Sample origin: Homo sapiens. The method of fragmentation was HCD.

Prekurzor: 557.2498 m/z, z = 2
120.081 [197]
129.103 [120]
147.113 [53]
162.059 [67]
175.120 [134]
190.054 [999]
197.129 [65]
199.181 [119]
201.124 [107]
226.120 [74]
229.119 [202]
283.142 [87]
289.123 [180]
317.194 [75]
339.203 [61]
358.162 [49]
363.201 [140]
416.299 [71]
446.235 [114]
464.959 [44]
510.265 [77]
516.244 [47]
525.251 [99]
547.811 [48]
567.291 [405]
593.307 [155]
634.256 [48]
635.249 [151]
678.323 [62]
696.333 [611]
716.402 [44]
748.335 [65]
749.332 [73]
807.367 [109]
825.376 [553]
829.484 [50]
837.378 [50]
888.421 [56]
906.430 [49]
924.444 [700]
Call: (ac)-M(ox)VEEGFSTR [near certain]
Modified residues: acetylation on the N-terminus and oxidation on M1
Chemical formula: C46H72N12O18S
Precursor error: +3.8 ppm
Share of listed intensity explained: 74%
Backbone bonds with an ion: 7 of 8
Source protein: Antizyme inhibitor 2 (AZIN2, Q96A70)
Organism: Homo sapiens
Residues whose order the peaks leave open: S7-T8
Ions assigned: imm. F 120.081; a1 162.059; y1 175.120; b1 190.054; internal VE-CO 201.124; internal VE 229.119; b2 289.123; internal VEE 358.162; y3 363.201; y4 510.265; precursor-CH4SO^2 525.251; y5 567.291; y6-H2O 678.323; y6 696.333; y7-H2O 807.367; y7 825.376; y8-H2O 906.430; y8 924.444